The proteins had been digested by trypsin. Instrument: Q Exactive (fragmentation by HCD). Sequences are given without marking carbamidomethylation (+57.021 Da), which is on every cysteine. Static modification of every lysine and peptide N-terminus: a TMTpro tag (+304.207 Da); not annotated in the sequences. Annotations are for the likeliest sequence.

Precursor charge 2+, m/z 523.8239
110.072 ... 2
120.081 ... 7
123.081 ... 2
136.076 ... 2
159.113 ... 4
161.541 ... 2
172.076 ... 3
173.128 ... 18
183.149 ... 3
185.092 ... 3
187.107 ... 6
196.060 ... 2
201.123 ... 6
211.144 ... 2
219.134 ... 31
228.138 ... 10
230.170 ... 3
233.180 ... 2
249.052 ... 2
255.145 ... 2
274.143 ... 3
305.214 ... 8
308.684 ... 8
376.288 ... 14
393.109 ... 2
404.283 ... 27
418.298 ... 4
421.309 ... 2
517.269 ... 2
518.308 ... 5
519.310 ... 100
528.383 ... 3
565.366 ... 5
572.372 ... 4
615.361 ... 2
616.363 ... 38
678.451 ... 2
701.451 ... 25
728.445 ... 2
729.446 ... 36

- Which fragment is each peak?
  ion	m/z
y2 +SL	219.134
b1 +V	404.283
b2 +D	519.310
b3 +P	616.363
b4 +L	729.446
y2-H2O	201.123
a1	376.288
a4	701.451
internal-VS-CO	159.113
internal-PL-CO	183.149
internal-VS	187.107
internal-PL	211.144
intact tag	305.214

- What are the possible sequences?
  * VDPLVSL	95%